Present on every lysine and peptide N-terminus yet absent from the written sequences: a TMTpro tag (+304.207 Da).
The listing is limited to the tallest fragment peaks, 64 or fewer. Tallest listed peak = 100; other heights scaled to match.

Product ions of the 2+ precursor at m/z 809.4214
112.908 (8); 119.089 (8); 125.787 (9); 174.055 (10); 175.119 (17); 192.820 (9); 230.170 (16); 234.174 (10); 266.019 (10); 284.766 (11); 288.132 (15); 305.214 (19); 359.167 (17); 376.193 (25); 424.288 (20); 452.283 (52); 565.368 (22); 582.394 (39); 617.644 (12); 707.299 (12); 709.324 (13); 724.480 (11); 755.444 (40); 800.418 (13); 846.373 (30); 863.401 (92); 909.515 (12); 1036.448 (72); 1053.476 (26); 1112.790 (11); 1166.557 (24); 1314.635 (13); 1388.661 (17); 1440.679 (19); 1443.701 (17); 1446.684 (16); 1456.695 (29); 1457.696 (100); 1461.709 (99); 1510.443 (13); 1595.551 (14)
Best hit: FLW(+3.99)PGFGENSR [90%]
Backbone bonds with an ion: 6 of 10 | Neutral mass: 1616.828 Da
Identified fragments: y1 = 175.119; int W(+3.99)P = 288.132; intact tag = 305.214; y3-NH3 = 359.167; y3 = 376.193; a1 = 424.288; b1 = 452.283; b2 = 565.368; y6 = 709.324; b3 = 755.444; prec-H2O 2+ = 800.418; y8-NH3 = 846.373; y8 = 863.401; b5 = 909.515; y9-NH3 = 1036.448; y9 = 1053.476; y10 = 1166.557

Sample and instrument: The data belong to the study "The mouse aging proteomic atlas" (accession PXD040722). Source organism: Mus musculus. Experimental condition: strain: C57BL/6J; genotype: wild type; mixed in run: ages 6, 15, 24 and 30 months. The enzyme used for digestion was trypsin. Spectrometer: Orbitrap Fusion Lumos.